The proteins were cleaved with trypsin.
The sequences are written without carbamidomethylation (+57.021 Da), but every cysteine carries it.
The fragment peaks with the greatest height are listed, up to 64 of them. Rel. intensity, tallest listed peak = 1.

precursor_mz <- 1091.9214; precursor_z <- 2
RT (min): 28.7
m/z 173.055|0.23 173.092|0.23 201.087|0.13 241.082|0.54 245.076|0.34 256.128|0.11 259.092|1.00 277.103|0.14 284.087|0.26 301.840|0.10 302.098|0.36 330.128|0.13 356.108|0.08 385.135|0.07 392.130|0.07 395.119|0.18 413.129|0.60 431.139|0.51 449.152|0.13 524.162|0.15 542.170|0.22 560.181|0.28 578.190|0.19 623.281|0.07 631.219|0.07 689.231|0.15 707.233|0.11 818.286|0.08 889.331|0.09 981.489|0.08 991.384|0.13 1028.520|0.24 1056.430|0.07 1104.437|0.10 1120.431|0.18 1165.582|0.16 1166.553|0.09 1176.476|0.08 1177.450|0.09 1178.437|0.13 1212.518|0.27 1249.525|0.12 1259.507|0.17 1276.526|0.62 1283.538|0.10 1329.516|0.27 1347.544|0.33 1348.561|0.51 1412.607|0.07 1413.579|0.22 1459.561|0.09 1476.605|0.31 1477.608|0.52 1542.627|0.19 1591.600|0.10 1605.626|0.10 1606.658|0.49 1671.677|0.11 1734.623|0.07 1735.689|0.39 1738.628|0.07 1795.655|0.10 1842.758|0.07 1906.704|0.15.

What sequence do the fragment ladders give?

The precursor sits at m/z 1091.9214 with charge 2+, so the neutral mass is 2181.828 Da.

y ladder (C-terminus first), start = water + proton (19.018):
y2 277.103: +258.085 = perhaps E + E
y3 392.130: +115.027 = D
y4 449.152: +57.022 = G
y5 578.190: +129.038 = E
y6 707.233: +129.043 = E
y? 1329.516: +622.283 = a gap of unknown composition
Remainder from the last y ion to MH+: 853.32 = a gap of unknown composition

The b-ion series, read from the N-terminus, with a start of 1.007 (one proton):
b2 173.092: +172.085 = a gap, perhaps A + T
b? 991.384: +818.292 = a gap of unknown composition
b? 1120.431: +129.047 = E
b? 1177.450: +57.019 = G
b? 1276.526: +99.076 = V
b? 1347.544: +71.018 = A
b? 1476.605: +129.061 = E

From b 173.092, y 1329.516 and the neutral mass: 681.23 = a gap of unknown composition
From b 991.384, y 1329.516 and the neutral mass: 137.06 = H

Combined: [gap 172.085][gap 681.23]HEGVAEEEGD[gap 258.085]. These steps give only the mass of each gap.

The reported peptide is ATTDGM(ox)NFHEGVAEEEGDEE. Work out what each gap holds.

Gap 172.085 -> AT (172.085)
Gap 681.23 -> TDGM(ox)NF (681.243)
Gap 258.085 -> EE (258.085)
Whole peptide: calculated 2181.828 Da, measured 2181.828.

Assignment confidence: very strong, 99%
Fragment ions: y2+ at 277.103 | y3+ at 392.130 | y4+ at 449.152 | y5+ at 578.190 | y6+ at 707.233 | y12+ at 1329.516 | b2+ at 173.092 | b9+ at 991.384 | b10+ at 1120.431 | b11+ at 1177.450 | b12+ at 1276.526 | b13+ at 1347.544 | b14+ at 1476.605 | b15+ at 1605.626 | b18+ at 1906.704 | y2-H2O+ at 259.092 | y4-H2O+ at 431.139 | y5-H2O+ at 560.181 | y6-H2O+ at 689.231 | y16-NH3++ at 889.331 | b3-H2O+ at 256.128 | b10-CH4SO+ at 1056.430 | b12-CH4SO+ at 1212.518 | b12-NH3+ at 1259.507 | b14-CH4SO+ at 1412.607 | b14-NH3+ at 1459.561 | int(DG) at 173.055 | int(AE) at 201.087 | int(DE) at 245.076 | int(EGD-H2O) at 284.087 | int(EGD) at 302.098 | int(AEE) at 330.128 | b14+ iso1 at 1477.608